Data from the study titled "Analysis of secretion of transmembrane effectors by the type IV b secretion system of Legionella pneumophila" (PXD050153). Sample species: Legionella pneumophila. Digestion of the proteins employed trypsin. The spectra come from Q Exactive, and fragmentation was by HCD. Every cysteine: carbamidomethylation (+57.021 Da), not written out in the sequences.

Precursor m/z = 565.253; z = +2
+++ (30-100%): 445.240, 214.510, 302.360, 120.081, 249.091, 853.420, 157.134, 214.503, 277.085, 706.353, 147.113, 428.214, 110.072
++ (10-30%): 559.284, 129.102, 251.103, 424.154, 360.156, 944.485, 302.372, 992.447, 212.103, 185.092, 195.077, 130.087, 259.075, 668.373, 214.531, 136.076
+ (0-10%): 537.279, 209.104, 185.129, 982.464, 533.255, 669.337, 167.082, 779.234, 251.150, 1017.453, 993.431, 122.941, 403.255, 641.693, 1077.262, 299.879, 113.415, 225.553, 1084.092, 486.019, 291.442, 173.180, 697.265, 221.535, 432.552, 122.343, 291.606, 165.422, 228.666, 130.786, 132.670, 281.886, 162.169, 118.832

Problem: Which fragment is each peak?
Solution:
147.113,y1
445.240,y4
559.284,y5
706.353,y6
853.420,y7
982.464,y8
277.085,b2
424.154,b3
129.102,y1-H2O
130.087,y1-NH3
428.214,y4-NH3
259.075,b2-H2O
360.156,b3-CH4SO
249.091,a2
533.255,parent-CH4SO(2+)
212.103,int NP
120.081,F immonium

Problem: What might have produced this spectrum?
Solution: M[Oxidation]EFFNPNSK (prob. 99%)

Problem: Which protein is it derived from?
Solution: Protein-export membrane protein SecF (secF, A0A2S6EXV4), residues 1 to 9.

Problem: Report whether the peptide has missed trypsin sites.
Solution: No, none.

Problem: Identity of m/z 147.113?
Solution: Ion: y1. m/z: 147.113. Corresponds to the last residue (K), charge 1+.